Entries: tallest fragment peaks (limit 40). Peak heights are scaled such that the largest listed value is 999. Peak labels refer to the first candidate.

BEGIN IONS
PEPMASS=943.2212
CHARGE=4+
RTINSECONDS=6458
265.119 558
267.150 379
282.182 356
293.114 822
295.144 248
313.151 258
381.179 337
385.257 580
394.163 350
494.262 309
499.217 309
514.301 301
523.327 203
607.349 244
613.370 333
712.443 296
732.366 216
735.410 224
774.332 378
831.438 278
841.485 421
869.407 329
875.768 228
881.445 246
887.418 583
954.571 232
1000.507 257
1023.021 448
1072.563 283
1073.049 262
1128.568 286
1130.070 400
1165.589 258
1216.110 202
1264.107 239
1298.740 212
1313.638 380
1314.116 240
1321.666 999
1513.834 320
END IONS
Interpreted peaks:
| m/z | ion |
|---|---|
| 265.119 | a2 |
| 282.182 | int PAL |
| 293.114 | b2 |
| 295.144 | int PNT-H2O |
| 313.151 | int PNT |
| 381.179 | int PDPA |
| 385.257 | y3 |
| 394.163 | b3 |
| 494.262 | int PDPAL |
| 499.217 | int PNTAD |
| 514.301 | y4 |
| 523.327 | int PALLQ |
| 607.349 | int PDPALL |
| 613.370 | y5 |
| 712.443 | y6 |
| 774.332 | b7 |
| 841.485 | y7 |
| 869.407 | b8-H2O |
| 881.445 | y23^3+ |
| 887.418 | b8 |
| 954.571 | y8 |
| 1000.507 | b9 |
| 1023.021 | y17^2+ |
| 1072.563 | y18^2+ |
| 1128.568 | b10 |
| 1130.070 | y19^2+ |
| 1165.589 | y20^2+ |
| 1216.110 | y21^2+ |
| 1298.740 | y11 |
| 1321.666 | y23^2+ |
| 1513.834 | y13 |
Suggested sequence: YETPDPALLQPNTADVC(cam)EELSQTDKIEVVEPLR
Assignment confidence: 99%
PTMs: carbamidomethylation on C17 | Molecular formula: C163H261N41O59S | Theoretical neutral mass: 3768.8404 Da | Cleavages seen: 19 of 32 | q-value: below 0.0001 | Measured neutral mass: 3768.856 Da | Residues whose order the peaks leave open: Y1-E2, P4-A7, P11-N12, C17-L20, S21-Q22, T23-K25, P31-R33

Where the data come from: Source organism: Bombyx mori. Sample conditions: material: whole animal; time: pupa, day 3 post-pupation; stage: pupa. Cleaved with trypsin. Precursors were fragmented using HCD; instrument: Orbitrap Exploris 480.